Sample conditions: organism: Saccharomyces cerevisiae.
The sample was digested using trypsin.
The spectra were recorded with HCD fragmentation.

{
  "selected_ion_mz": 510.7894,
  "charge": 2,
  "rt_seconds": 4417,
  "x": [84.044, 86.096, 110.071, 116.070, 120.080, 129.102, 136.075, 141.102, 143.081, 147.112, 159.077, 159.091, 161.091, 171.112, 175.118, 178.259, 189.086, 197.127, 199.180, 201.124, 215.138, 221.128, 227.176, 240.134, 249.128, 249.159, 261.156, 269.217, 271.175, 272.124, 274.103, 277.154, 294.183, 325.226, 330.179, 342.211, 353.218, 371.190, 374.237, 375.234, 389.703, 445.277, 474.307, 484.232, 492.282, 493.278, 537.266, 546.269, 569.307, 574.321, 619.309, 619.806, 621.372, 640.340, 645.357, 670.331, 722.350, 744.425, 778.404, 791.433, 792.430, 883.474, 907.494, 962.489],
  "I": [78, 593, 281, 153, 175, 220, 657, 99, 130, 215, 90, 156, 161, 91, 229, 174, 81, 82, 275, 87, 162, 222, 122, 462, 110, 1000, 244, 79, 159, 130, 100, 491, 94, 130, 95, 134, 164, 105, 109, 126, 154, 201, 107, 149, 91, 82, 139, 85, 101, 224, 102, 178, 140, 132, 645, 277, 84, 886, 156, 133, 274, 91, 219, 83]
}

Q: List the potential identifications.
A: LYVAEALNK
Est. probability: 0.99

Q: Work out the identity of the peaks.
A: 84.04 -> E-H2O immonium, 86.10 -> L/I immonium, 129.10 -> y1-H2O, 136.08 -> Y immonium, 147.11 -> y1, 171.11 -> VA internal, 249.16 -> a2, 261.16 -> y2, 272.12 -> AEA internal, 277.15 -> b2, 371.19 -> VAEA internal, 374.24 -> y3, 445.28 -> y4, 574.32 -> y5, 645.36 -> y6, 744.43 -> y7, 907.49 -> y8

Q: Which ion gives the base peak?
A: mz=249.159; ion=a2; description=the first 2 residues (LY), charge 1+, minus CO

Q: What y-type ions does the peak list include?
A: y1, y2, y3, y4, y5, y6, y7 and y8.